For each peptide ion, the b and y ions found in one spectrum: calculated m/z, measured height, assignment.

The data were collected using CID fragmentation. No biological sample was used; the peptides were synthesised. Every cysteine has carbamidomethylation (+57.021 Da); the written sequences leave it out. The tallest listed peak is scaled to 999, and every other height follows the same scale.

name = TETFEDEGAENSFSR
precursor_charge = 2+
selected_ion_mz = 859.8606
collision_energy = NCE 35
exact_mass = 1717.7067
Peak	m/e	relative abundance	Annotation
1	262.151	90	y2
2	332.145	170	b3
3	409.219	210	y3
4	434.201	10	y8(2+)
5	479.214	50	b4
6	496.251	360	y4
7	608.256	150	b5
8	610.294	689	y5
9	620.757	40	y11(2+)
10	694.292	100	y12(2+)
11	723.283	260	b6
12	739.337	769	y6
13	744.815	929	y13(2+)
14	809.337	40	y14(2+)
15	810.374	380	y7
16	852.326	40	b7
17	867.396	999	y8
18	909.347	120	b8
19	980.384	270	b9
20	996.438	519	y9
21	1109.427	260	b10
22	1111.465	949	y10
23	1223.470	230	b11
24	1240.508	519	y11
25	1310.502	110	b12
26	1387.576	240	y12
27	1457.570	110	b13
28	1488.624	150	y13
29	1544.602	50	b14

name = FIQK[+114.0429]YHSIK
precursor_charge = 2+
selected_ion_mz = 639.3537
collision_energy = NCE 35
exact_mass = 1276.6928
Peak	m/e	relative abundance	Annotation
1	242.648	30	y4(2+)
2	260.197	100	y2
3	261.160	260	b2
4	324.179	10	y5(2+)
5	347.229	749	y3
6	389.218	310	b3
7	397.713	10	b5(2+)
8	466.243	170	b6(2+)
9	484.288	699	y4
10	509.277	799	y7(2+)
11	509.759	70	b7(2+)
12	566.301	729	b8(2+)
13	631.356	200	b4
14	647.351	519	y5
15	794.420	330	b5
16	889.489	999	y6
17	931.478	859	b6
18	1017.548	989	y7
19	1018.510	509	b7
20	1130.632	20	y8
21	1131.595	509	b8

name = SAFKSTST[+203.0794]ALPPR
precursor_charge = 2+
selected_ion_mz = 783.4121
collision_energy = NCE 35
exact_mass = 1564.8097
Peak	m/e	relative abundance	Annotation
1	272.172	10	y2
2	306.145	30	b3
3	369.224	999	y3
4	429.240	10	y6(2+)
5	434.240	60	b4
6	482.309	120	y4
7	521.272	70	b5
8	523.280	20	y8(2+)
9	542.761	50	b9(2+)
10	553.346	110	y5
11	599.304	20	b10(2+)
12	622.320	100	b6
13	630.843	120	y10(2+)
14	647.830	10	b11(2+)
15	696.356	40	b12(2+)
16	704.378	150	y11(2+)
17	709.352	60	b7
18	739.896	250	y12(2+)
19	857.473	40	y6
20	944.505	70	y7
21	1045.552	150	y8
22	1132.584	350	y9
23	1197.600	110	b10
24	1260.679	40	y10
25	1391.705	30	b12

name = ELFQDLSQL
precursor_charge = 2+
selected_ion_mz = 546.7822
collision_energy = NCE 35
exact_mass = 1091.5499
Peak	m/e	relative abundance	Annotation
1	243.134	70	b2
2	260.160	110	y2
3	347.193	679	y3
4	390.202	60	b3
5	460.277	90	y4
6	518.261	899	b4
7	575.304	170	y5
8	633.288	80	b5
9	703.362	60	y6
10	746.372	999	b6
11	833.404	190	b7
12	850.430	30	y7
13	961.463	410	b8
14	963.515	20	y8

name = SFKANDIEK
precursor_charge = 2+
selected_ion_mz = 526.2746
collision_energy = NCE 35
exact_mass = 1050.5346
Peak	m/e	relative abundance	Annotation
1	235.108	60	b2
2	276.155	60	y2
3	345.177	15	y6(2+)
4	363.203	45	b3
5	388.701	15	b7(2+)
6	389.239	313	y3
7	409.224	999	y7(2+)
8	434.240	164	b4
9	453.222	45	b8(2+)
10	482.759	209	y8(2+)
11	504.266	224	y4
12	548.283	30	b5
13	618.309	209	y5
14	663.310	253	b6
15	689.346	850	y6
16	776.394	149	b7
17	817.441	403	y7
18	905.436	179	b8

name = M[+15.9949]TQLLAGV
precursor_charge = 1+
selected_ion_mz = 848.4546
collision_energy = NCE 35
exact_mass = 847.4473
Peak	m/e	relative abundance	Annotation
1	359.229	20	y4
2	377.149	100	b3
3	472.313	70	y5
4	490.233	230	b4
5	600.372	50	y6
6	603.317	549	b5
7	674.354	999	b6
8	731.376	370	b7

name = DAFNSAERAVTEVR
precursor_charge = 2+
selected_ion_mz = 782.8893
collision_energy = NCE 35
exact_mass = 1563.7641
Peak	m/e	relative abundance	Annotation
1	274.187	220	y2
2	415.746	60	y7(2+)
3	504.278	40	y4
4	559.302	30	y10(2+)
5	603.346	30	y5
6	616.323	10	y11(2+)
7	646.299	10	b12(2+)
8	674.383	50	y6
9	689.857	30	y12(2+)
10	725.376	999	y13(2+)
11	830.484	40	y7
12	891.396	30	b8
13	962.433	10	b9
14	1061.501	60	b10
15	1162.549	30	b11
16	1291.591	350	b12
17	1390.660	70	b13

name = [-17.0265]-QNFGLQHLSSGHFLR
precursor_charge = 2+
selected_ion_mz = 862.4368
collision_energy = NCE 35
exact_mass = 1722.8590
Peak	m/e	relative abundance	Annotation
1	288.203	30	y2
2	373.151	140	b3
3	402.212	30	y7(2+)
4	404.690	20	b7(2+)
5	430.172	450	b4
6	435.271	80	y3
7	458.754	10	y8(2+)
8	461.233	20	b8(2+)
9	504.749	20	b9(2+)
10	527.283	60	y9(2+)
11	543.256	140	b5
12	548.265	160	b10(2+)
13	572.330	110	y4
14	576.775	10	b11(2+)
15	591.312	50	y10(2+)
16	629.352	270	y5
17	645.305	70	b12(2+)
18	647.854	30	y11(2+)
19	671.315	40	b6
20	676.365	100	y12(2+)
21	716.384	410	y6
22	718.839	50	b13(2+)
23	749.899	190	y13(2+)
24	775.381	70	b14(2+)
25	803.416	999	y7
26	806.921	70	y14(2+)
27	808.374	480	b7
28	916.500	709	y8
29	921.458	370	b8
30	1008.490	170	b9
31	1053.559	829	y9
32	1095.522	40	b10
33	1152.543	50	b11
34	1181.617	240	y10
35	1289.602	90	b12
36	1294.702	20	y11
37	1436.671	60	b13
38	1549.755	130	b14